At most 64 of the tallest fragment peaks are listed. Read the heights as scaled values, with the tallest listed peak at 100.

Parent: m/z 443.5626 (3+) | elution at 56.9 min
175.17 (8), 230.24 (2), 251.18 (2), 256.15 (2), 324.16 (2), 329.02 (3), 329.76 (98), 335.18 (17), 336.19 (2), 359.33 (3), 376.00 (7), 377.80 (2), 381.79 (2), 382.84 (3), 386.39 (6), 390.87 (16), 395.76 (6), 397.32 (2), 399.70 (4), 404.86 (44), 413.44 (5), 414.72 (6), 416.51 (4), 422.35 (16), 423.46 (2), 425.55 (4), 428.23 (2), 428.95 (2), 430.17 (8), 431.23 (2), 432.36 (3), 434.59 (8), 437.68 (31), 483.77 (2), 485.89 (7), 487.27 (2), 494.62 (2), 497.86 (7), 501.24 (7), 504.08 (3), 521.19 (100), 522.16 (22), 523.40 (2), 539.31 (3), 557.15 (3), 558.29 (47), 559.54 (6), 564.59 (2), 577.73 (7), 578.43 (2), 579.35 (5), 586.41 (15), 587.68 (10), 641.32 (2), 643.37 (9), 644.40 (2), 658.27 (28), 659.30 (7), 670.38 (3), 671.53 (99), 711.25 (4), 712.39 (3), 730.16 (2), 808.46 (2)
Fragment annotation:
175.17: y1 +R
335.18: y2 +C[+57.0215]
521.19: y3 +W
658.27: y4 +H
329.76: y4^2
414.72: y6^2 +GL
485.89: y8^2 +AA
359.33: b1 +[+229.1629]-E
430.17: b2 +A
501.24: b3 +A
558.29: b4 +G
671.53: b5 +L
808.46: b6 +H
404.86: b6^2
497.86: b7^2 +W
577.73: b8^2 +C[+57.0215]
643.37: a5
437.68: p-18^3
431.23: b2 M+1
522.16: y3 M+1
659.30: y4 M+1
Sequence: [+229.1629]-EAAGLHWC[+57.0215]R
Certainty: very high
PTMs: a TMT 6/10/11-plex tag on the N-terminus and carbamidomethylation on C8; Calculated mass: 1327.6658 Da; Error: +0.1 ppm; Bonds covered: 8 of 8; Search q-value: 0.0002; Precursor neutral mass: 1327.666 Da; Stretches of unproven order: none

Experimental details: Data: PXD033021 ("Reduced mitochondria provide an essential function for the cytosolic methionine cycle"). Sample: Paratrimastix pyriformis. Sample conditions: material: cells; tmt channels: differential centrifugation subcellular fractions (LOPIT). Proteolysis: trypsin. Fragmentation by CID; spectra measured on Orbitrap Fusion. Fragment masses are of low resolution, good to about 0.5 m/z.